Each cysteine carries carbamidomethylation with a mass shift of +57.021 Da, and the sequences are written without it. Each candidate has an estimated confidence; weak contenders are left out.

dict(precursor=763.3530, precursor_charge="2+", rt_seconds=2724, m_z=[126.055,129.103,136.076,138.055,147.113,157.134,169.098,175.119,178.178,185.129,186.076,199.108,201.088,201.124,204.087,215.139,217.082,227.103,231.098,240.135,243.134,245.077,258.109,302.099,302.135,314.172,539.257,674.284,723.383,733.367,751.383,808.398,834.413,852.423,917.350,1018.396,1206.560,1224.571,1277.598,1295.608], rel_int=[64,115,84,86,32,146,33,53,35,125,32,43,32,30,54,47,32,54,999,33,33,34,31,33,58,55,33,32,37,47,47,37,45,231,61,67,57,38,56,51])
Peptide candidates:
1. ALEAAASHTPMGSAPD [0.90]
PTMs: none
Calculated monoisotopic mass: 1524.6879 Da
Mass error: +2.4 ppm
Matched intensity: 66%
Bonds covered: 5 of 15
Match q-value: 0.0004
Observed mass: 1524.691 Da
Termini: one end was not made by the enzyme
Residues whose order the peaks leave open: A1-L2, A4-T9, P10-S13, P15-D16
Matched peaks: a2 157.134, internal AP 169.098, b2 185.129, internal TP 199.108, internal EA 201.088, internal LE-CO 215.139, y2 231.098, internal LE 243.134, y3 302.135, b3 314.172, y7 674.284, b8-H2O 733.367, b9-H2O 834.413, b9 852.423, b13-H2O 1206.560, b13 1224.571, b14-H2O 1277.598, b14 1295.608

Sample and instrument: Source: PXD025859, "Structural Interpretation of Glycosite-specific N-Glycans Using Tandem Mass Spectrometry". Proteins reduced (DTT), alkylated (iodoacetamide), trypsin digested twice, desalted on C18/HLB; intact glycopeptides enriched by Oasis MAX and/or ZIC-HILIC in different orders; some treated with exoglycosidases; LC-MS/MS on Orbitrap Fusion Lumos with stepped collision energy. Recorded for this sample: organism: Mus musculus; material: brain; treatment: sialidase. Proteolytic enzyme: trypsin. Fragmentation was carried out by HCD, with Orbitrap Fusion Lumos as the instrument.